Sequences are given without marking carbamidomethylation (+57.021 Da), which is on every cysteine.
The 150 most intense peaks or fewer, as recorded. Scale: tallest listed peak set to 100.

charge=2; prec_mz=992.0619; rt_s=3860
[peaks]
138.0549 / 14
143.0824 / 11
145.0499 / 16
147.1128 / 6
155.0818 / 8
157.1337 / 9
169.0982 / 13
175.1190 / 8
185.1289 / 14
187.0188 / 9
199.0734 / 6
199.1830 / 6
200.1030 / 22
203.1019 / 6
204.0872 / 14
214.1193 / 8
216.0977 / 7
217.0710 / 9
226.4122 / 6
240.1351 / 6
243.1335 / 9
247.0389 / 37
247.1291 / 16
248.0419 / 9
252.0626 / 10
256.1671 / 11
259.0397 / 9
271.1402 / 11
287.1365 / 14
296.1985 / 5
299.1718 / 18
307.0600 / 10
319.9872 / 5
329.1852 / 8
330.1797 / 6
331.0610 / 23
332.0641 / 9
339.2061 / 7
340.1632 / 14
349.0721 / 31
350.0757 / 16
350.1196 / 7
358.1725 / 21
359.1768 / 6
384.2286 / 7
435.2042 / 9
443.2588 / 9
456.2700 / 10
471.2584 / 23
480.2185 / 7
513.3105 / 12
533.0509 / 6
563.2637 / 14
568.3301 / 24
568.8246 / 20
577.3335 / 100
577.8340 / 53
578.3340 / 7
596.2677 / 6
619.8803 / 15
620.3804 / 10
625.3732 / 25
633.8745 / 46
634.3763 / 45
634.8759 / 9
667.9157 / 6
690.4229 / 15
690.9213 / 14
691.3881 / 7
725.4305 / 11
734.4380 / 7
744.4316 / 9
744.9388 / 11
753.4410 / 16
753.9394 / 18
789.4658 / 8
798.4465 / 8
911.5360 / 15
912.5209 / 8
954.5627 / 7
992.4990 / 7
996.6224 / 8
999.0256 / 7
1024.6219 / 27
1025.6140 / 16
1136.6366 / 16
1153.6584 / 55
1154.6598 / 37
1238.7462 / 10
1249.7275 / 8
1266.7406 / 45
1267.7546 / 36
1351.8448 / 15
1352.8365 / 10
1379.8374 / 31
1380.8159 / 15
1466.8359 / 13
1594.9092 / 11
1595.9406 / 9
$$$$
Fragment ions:
y2 +LD 247.1291
b2 +QA 200.1030
b3 +V 299.1718
b5 +IT 513.3105
b7 +RE 798.4465
b8 +L 911.5360
b9 +I 1024.6219
b10 +E 1153.6584
b10^2+ 577.3335
b11 +I 1266.7406
b11^2+ 633.8745
b12 +I 1379.8374
b12^2+ 690.4229
b15 +SGA 1594.9092
b10-17 1136.6366
b10-18^2+ 568.3301
b10-17^2+ 568.8246
b11-17 1249.7275
b14-18^2+ 753.4410
b14-17^2+ 753.9394
a9 996.6224
a11 1238.7462
AA internal 143.0824
AL-28 internal 157.1337
AL internal 185.1289
AAA internal 214.1193
SGA internal 216.0977
EL internal 243.1335
AAL internal 256.1671
GAAA internal 271.1402
SGAA internal 287.1365
ISGA internal 329.1852
b10^2+ M+1 577.8340
b10^2+ M+2 578.3340
b11^2+ M+1 634.3763
b11^2+ M+2 634.8759
b12^2+ M+1 690.9213
b10 M+1 1154.6598
b11 M+1 1267.7546
Call: QAVITRELIEIISGAAALD (prob. 0.98)
Modified residues: none | Chemical formula: C87H151N23O29 | Calculated mass: 1982.1048 Da | Matched intensity: 56% | Bond coverage: 11 of 18 | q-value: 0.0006 | From protein: ATP synthase subunit gamma (HERILL_LOCUS341, A0A7R8UA68) | Precursor neutral mass: 1982.109 Da

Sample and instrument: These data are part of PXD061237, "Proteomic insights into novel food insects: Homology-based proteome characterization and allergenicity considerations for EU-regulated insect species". Six edible insect species were profiled by nanoflow LC-MS/MS to build homology-based protein databases and detect allergens. The design compares species rather than treatments. Experimental condition: material: dried whole insect powder. The digestion used trypsin. Tandem mass spectra were obtained on Q Exactive HF.